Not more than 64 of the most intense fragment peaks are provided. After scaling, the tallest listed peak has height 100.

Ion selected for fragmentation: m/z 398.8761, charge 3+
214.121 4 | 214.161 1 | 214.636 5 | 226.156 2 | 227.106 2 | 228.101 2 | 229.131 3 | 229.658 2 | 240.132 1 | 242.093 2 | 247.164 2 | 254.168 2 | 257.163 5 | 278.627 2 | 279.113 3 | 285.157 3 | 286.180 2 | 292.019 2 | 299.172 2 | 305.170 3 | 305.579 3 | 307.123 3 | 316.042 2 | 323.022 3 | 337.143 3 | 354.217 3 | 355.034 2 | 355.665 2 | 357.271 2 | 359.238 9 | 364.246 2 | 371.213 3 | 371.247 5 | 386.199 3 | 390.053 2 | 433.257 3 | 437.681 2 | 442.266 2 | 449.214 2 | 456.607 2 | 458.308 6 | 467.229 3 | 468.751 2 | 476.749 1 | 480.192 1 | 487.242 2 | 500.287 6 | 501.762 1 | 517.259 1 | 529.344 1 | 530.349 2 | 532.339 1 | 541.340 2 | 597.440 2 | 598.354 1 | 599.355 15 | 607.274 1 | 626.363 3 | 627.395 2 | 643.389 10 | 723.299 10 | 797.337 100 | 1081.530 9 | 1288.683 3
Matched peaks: y3 467.229; y7^2 476.749; y8 1081.530; b5 599.355; y3-18 449.214
Peptide call: LESLREYER
Conf.: probable
Mods: none | Elemental formula: C51H83N15O18 | Precursor error: +2.0 ppm | Cleavages seen: 4 of 8 | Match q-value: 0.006 | From protein: Cell division control protein KAR1 (KAR1, P11927) | Taxon: Saccharomyces cerevisiae | Order not shown by the fragments: S3-R5, Y7-R9

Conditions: The sample comes from Saccharomyces cerevisiae. Sample conditions: material: mitochondria. Protease: trypsin. Data acquired on impact II. Fragments with a clear isotope pattern were recalculated as singly charged ions.